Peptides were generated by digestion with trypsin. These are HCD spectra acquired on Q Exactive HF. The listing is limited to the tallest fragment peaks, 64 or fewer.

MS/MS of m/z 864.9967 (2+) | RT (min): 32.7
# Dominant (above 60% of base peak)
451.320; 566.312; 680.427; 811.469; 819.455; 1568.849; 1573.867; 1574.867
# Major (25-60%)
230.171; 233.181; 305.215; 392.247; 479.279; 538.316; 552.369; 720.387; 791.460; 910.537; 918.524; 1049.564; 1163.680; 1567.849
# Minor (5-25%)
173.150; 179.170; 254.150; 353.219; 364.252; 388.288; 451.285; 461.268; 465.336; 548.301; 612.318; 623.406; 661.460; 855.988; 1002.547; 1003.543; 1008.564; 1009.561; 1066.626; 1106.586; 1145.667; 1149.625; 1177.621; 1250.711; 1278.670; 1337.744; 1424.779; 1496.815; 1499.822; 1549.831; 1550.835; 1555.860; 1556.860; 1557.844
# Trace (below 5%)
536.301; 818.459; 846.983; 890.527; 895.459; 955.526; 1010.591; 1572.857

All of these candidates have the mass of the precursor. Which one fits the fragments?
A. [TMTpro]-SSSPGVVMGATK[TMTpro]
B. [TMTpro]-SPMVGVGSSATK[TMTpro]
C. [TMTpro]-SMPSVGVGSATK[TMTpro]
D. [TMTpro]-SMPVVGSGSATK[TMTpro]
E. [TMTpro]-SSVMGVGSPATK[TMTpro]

[TMTpro]-SSSPGVVMGATK[TMTpro], labeled A. Matched ions (b and y): 20 for A, 9 for B, 8 for C, 9 for D and 10 for E.

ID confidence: 0.99
Ions assigned:
566.312	b3
819.455	b6
811.469	y5
680.427	y4
451.320	y1
1163.680	y9
918.524	b7
552.369	y2
910.537	y6
392.247	b1
479.279	b2
720.387	b5
305.215	intact tag
791.460	a6
1049.564	b8
538.316	a3
623.406	y3
1177.621	b10
548.301	b3-H2O
1106.586	b9
855.988	parent-H2O++
1278.670	b11
1337.744	y11
1066.626	y8
1250.711	y10
461.268	b2-H2O
364.252	a1
451.285	a2
254.150	internal-PGV
353.219	internal-PGVV
1149.625	a10
1145.667	y9-H2O
890.527	a7